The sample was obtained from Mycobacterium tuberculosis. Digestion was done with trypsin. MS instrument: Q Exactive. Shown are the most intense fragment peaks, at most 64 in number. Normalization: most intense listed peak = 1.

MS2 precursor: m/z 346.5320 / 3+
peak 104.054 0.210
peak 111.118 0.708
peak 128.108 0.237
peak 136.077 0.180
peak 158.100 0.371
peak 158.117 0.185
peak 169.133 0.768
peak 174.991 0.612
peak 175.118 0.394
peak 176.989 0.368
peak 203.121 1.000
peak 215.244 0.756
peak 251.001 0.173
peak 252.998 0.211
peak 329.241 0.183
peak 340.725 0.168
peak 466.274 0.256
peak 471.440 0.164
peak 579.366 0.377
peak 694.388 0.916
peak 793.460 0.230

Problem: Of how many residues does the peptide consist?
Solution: Its length is 8 residues.

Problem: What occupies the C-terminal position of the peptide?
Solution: Arginine, i.e. R.

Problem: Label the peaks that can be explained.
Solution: 104.054 M immonium; 136.077 Y immonium; 175.118 y1; 466.274 y3; 579.366 y4; 694.388 y5; 793.460 y6

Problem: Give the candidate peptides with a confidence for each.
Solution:
1. LMVDLYKR (0.99)

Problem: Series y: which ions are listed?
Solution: y1, y3, y4, y5 and y6.

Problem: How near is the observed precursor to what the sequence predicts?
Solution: The theoretical m/z is 346.5319, which gives an error of +0.2 ppm.

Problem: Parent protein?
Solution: 5,10-methylenetetrahydrofolate reductase (A4S10_02287, A0A045GWZ1), residues 248 to 255 (not unique: other genes encoding it, 2).